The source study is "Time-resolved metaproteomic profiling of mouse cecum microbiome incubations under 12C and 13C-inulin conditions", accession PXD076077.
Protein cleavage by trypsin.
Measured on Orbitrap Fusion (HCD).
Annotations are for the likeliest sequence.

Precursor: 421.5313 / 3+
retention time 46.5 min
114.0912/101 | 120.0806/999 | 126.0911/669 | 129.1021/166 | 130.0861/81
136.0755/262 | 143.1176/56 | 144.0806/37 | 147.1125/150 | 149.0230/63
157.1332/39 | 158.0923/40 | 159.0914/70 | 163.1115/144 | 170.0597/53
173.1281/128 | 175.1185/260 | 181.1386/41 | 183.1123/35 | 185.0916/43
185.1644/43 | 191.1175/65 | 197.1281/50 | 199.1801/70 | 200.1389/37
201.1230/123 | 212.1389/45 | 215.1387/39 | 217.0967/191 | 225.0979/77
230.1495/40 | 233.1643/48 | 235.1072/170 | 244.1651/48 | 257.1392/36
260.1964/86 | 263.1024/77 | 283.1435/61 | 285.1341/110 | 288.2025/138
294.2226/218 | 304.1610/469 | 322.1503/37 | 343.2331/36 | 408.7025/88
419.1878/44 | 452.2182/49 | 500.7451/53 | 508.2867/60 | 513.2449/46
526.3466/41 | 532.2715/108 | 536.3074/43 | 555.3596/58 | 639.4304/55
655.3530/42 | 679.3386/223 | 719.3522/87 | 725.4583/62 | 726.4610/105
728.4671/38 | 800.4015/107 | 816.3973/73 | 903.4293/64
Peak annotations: 120.0806 = immonium F, 158.0923 = y1-NH3, 175.1185 = y1, 235.1072 = a2, 263.1024 = b2, 304.1610 = y2, 322.1503 = PSH internal, 408.7025 = y6 2+, 419.1878 = y3, 452.2182 = y7 2+, 500.7451 = y8 2+, 513.2449 = HFLD internal, 532.2715 = y4, 679.3386 = y5, 816.3973 = y6, 903.4293 = y7
Leading candidate: FDPSHFLDER
Match confidence: 99%
Calculated mass: 1261.5728 Da
Share of listed intensity explained: 39%
Residues the ladder does not order: F1-D2